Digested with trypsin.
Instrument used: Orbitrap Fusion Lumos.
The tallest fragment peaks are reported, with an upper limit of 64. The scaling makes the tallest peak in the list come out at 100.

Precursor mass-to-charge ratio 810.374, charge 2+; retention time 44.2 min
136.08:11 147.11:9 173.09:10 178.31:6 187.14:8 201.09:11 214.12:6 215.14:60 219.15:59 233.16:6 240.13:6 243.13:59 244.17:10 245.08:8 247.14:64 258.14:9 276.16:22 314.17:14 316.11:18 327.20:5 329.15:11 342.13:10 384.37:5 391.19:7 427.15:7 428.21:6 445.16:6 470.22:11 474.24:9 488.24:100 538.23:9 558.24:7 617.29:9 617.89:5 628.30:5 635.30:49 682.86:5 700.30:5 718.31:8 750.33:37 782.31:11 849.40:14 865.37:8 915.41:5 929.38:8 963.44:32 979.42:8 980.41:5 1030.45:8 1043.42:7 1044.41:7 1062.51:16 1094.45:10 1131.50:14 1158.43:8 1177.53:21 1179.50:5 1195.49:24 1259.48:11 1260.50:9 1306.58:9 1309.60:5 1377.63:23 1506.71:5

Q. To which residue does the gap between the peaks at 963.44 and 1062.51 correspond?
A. They sit 99.07 apart, and that matches valine (V) (residue mass 99.07).

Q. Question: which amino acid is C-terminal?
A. Lysine (K).

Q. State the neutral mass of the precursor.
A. 1618.733 Da, the result of (m/z minus 1.00728) times 2.

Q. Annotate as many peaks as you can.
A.
147.11,y1
173.09,internal EA-CO
201.09,internal EA
214.12,internal VN
215.14,a2
243.13,b2
245.08,internal ED
258.14,y2-H2O
276.16,y2
314.17,b3
316.11,internal AED
329.15,internal DVN
342.13,internal PDE
391.19,y3
428.21,internal DVNV
445.16,internal EAED
470.22,y4-H2O
488.24,y4
558.24,b5
617.29,y5-H2O
635.30,y5
750.33,y6
849.40,y7
963.44,y8
1062.51,y9
1177.53,y10
1306.58,y11
1377.63,y12

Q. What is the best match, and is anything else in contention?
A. LEAEDVNVDFPDEK
ID confidence: confident
Alternatives: nothing close

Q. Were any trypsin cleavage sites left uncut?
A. Missed cleavages: none.